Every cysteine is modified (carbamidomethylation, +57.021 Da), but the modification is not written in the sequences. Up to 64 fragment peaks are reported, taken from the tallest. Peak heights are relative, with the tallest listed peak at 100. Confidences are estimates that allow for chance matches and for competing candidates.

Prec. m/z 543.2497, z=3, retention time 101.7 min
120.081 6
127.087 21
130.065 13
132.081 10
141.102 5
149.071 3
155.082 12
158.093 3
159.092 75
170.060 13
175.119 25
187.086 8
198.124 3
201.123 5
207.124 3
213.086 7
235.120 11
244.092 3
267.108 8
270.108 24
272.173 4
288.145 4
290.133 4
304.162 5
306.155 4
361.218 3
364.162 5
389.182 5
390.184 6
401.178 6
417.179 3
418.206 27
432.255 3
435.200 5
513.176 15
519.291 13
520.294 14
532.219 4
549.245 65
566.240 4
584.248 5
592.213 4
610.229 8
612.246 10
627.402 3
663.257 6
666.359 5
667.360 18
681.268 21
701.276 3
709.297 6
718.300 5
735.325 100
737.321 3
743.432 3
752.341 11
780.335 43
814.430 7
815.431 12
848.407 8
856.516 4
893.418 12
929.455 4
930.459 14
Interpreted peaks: y1 175.12, y2 304.16, y3 418.21, y4 549.25, y5 735.33, y6 848.41, b3 306.16, b4 435.20, b5 566.24, b6 681.27, b7 780.34, b8 893.42, y1-NH3 158.09, y3-NH3 401.18, y4-NH3 532.22, y5-NH3 718.30, y7-NH3 930.46, b3-H2O 288.15, b6-H2O 663.26, a2 141.10, a7 752.34, int PH-CO 207.12, int PH 235.12, int NE 244.09, int HE 267.11, int PHE 364.16, int HEMD 513.18, int PHEMD 610.23, int PHEMDV 709.30, W immonium 159.09
Candidates:
- APHEMDVIWMNER: 99%
Formula: C70H106N20O21S2
Calculated mass: 1626.7283 Da
Precursor error: -0.6 ppm
Matched intensity: 66%
Protein match: 39S ribosomal protein L28, mitochondrial (LtaPh_3027400, A0A640KN30)
Protein positions: 69-81
Taxon: Leishmania tarentolae
Precursor neutral mass: 1626.727 Da
Residues whose order the peaks leave open: A1-H3
Probable second peptide in the scan: GPDFFSAVSR (2+, m/z 541.77): b2 155.08, b3 270.11, y3 361.22, b4 417.18, y4 432.26, y5 519.29, y6 666.36

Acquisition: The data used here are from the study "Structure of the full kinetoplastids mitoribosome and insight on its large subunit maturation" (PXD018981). Organisms in this study: Leishmania tarentolae and Trypanosoma cruzi cruzi. Cryo-EM study of mitoribosomes purified from the kinetoplastid parasites Leishmania tarentolae and Trypanosoma cruzi. Proteomics of the purified mitoribosome samples identifies their protein composition. The two species are analysed separately, without a treatment comparison. The digesting enzyme was trypsin. Tandem mass spectra were obtained on Q Exactive by means of HCD fragmentation.